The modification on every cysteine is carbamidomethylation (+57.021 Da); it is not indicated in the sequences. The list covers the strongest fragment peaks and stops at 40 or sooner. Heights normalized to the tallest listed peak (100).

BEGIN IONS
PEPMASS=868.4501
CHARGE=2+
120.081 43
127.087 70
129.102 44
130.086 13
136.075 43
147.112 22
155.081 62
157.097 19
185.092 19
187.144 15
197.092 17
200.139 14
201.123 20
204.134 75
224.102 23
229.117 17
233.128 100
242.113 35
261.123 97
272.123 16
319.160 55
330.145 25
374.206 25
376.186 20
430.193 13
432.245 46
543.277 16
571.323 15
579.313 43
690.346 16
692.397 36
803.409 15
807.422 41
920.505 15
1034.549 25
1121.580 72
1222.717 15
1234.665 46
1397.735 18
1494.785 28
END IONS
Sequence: GPSPYLSNIDLFLDGK
Reliability: 99%
Runners-up: none close
PTMs: none
Calculated mass: 1734.8829 Da
Explained intensity: 88%
Cleavages seen: 14 of 15
Peak identities:
120.081 → imm. F
127.087 → a2
129.102 → y1-H2O
130.086 → y1-NH3
136.075 → imm. Y
147.112 → y1
155.081 → b2
157.097 → internal PS-CO
185.092 → internal PS
201.123 → internal LS
204.134 → y2
224.102 → b3-H2O
229.117 → internal ID
233.128 → internal PY-CO
242.113 → b3
261.123 → internal PY
319.160 → y3
374.206 → internal PYL
376.186 → internal DLF
430.193 → internal SNID
432.245 → y4
579.313 → y5
692.397 → y6
807.422 → y7
920.505 → y8
1034.549 → y9
1121.580 → y10
1234.665 → y11
1397.735 → y12
1494.785 → y13

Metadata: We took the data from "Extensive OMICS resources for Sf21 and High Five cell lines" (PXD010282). Organisms in this study: Spodoptera frugiperda and Trichoplusia ni. Conditions of this sample: strain: Sf21; material: cells; extract: tryptic peptides, high pH reversed-phase prefractionated; method: MaxQuant Andromeda peak list, HCD FTMS. The peptides come from proteins digested with trypsin. The software merged each recognised isotope cluster into one peak at charge 1.